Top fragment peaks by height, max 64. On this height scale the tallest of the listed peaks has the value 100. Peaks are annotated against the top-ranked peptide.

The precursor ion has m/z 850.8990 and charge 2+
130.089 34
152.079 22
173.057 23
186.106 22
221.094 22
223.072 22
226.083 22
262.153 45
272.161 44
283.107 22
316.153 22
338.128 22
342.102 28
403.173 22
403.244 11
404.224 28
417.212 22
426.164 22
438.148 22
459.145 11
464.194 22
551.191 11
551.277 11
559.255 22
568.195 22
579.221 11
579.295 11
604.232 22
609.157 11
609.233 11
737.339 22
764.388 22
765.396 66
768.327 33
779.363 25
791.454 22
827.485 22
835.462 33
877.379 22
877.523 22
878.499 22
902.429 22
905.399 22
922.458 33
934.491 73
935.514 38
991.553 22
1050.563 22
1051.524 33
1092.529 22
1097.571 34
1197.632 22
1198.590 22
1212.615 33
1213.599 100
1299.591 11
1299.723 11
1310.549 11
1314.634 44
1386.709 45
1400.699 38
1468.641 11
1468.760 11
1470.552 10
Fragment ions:
262.153,y2 +SR
764.388,y6
877.523,y7 +I
934.491,y8 +G
1097.571,y9 +Y
1212.615,y10 +D
1400.699,y12 +ST
173.057,b2 +GD
604.232,b6
283.107,b3-18
Assignment: GDQSTDYGIFQINSR
Conf.: 99%
Other contenders: none in contention
Chemical formula: C72H109N21O27 | Error: +1.9 ppm | Protein: Lysozyme C-2 (Lyz2, P08905) | Species: Mus musculus | Residues the ladder does not order: G1-D2, S4-T5, F10-N13, S14-R15

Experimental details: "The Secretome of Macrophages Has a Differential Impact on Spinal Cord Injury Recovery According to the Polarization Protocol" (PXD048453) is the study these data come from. In terms of species, the sample is from Mus musculus. Sample conditions: strain: C57BL/6; material: secretome (conditioned medium) of spleen-derived macrophages; medium: RPMI with 1% penicillin-streptomycin (serum-free, 12 h conditioning). Peptides were produced with trypsin as the protease. Mass spectrometer: TripleTOF 6600.